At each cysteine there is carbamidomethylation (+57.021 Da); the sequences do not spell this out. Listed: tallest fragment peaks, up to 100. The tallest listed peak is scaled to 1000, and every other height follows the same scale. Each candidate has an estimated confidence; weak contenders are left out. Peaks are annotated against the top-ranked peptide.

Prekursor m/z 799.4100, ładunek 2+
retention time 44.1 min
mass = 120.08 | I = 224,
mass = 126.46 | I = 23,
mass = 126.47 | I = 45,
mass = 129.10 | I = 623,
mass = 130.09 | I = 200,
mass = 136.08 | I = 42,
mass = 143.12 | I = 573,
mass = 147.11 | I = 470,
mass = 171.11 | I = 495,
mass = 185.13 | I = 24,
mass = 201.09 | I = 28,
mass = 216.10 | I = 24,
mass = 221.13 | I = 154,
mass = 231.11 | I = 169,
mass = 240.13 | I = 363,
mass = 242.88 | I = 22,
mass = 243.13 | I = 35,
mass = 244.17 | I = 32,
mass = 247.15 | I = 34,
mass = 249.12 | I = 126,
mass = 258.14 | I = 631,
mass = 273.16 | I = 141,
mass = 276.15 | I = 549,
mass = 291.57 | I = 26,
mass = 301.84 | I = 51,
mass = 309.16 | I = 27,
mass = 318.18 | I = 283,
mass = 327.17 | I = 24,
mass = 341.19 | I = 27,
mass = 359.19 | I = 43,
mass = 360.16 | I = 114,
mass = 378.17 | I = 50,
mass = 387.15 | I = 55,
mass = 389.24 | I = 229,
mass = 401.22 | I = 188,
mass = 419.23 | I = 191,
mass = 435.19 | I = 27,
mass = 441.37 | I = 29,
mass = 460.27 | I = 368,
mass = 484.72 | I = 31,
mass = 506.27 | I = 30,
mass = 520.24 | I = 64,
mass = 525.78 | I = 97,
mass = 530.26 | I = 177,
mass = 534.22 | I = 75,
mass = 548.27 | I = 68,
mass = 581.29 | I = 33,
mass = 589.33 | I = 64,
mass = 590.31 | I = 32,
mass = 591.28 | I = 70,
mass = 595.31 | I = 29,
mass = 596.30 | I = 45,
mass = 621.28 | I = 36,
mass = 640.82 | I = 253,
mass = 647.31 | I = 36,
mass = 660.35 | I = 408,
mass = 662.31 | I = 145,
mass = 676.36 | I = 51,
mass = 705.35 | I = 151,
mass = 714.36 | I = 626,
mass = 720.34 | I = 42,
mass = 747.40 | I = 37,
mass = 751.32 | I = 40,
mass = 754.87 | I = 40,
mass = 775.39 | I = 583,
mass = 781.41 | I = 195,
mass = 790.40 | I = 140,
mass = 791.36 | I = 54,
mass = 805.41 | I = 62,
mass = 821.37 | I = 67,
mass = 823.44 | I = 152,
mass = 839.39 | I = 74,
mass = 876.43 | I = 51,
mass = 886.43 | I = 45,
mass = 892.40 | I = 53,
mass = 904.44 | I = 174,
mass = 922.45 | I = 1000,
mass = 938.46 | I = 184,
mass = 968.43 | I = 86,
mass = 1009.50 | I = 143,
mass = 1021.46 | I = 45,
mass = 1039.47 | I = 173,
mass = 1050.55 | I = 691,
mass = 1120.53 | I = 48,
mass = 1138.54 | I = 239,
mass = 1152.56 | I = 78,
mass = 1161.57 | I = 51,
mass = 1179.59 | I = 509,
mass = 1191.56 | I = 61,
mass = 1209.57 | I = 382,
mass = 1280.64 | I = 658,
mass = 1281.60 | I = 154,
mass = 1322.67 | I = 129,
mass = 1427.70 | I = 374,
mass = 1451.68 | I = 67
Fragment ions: 147.11 y1 +K; 276.15 y2 +E; 389.24 y3 +I; 460.27 y4 +A; 589.33 y5 +E; 660.35 y6 +A; 775.39 y7 +D; 922.45 y8 +F; 1050.55 y9 +K; 525.78 y9++; 1179.59 y10 +E; 590.31 y10++; 1280.64 y11 +T; 640.82 y11++; 1427.70 y12 +F; 714.36 y12++; 171.11 b2 +AV; 318.18 b3 +F; 419.23 b4 +T; 548.27 b5 +E; 676.36 b6 +K; 823.44 b7 +F; 938.46 b8 +D; 1009.50 b9 +A; 1138.54 b10 +E; 1209.57 b11 +A; 1322.67 b12 +I; 1451.68 b13 +E; 129.10 y1-H2O; 130.09 y1-NH3; 258.14 y2-H2O; 904.44 y8-H2O; 1161.57 y10-H2O; 581.29 y10-H2O++; 705.35 y12-H2O++; 401.22 b4-H2O; 530.26 b5-H2O; 805.41 b7-H2O; 1120.53 b10-H2O; 1191.56 b11-H2O; 596.30 b11-H2O++; 143.12 a2; 790.40 p-H2O++; 185.13 int AI; 221.13 int FT-CO; 231.11 int FT-H2O; 243.13 int IE; 249.12 int FT; 359.19 int TEK; 360.16 int FTE-H2O; 378.17 int FTE; 387.15 int DAEA; 520.24 int EKFD
Candidate peptides:
#1 AVFTEKFDAEAIEK [very high, 99%]
Modifications: none | Explained intensity: 82% | Bond coverage: 12 of 13 | Source protein: Protein disulfide-isomerase (SMACR_00384, A0A8S8ZR77) | Position in protein: 207-220

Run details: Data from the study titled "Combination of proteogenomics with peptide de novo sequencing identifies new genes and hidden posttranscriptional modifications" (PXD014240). The sample comes from Sordaria macrospora. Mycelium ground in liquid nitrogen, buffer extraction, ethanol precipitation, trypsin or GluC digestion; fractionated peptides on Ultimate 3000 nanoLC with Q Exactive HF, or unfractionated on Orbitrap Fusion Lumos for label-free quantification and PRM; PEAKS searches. Conditions of this sample: strain: R19027 (wild type); genotype: wild type; genome: PRJNA391581; material: mycelium; time: 7 days; medium: BMM liquid medium; method: trypsin digestion, pH 8. Proteolysis was carried out with trypsin.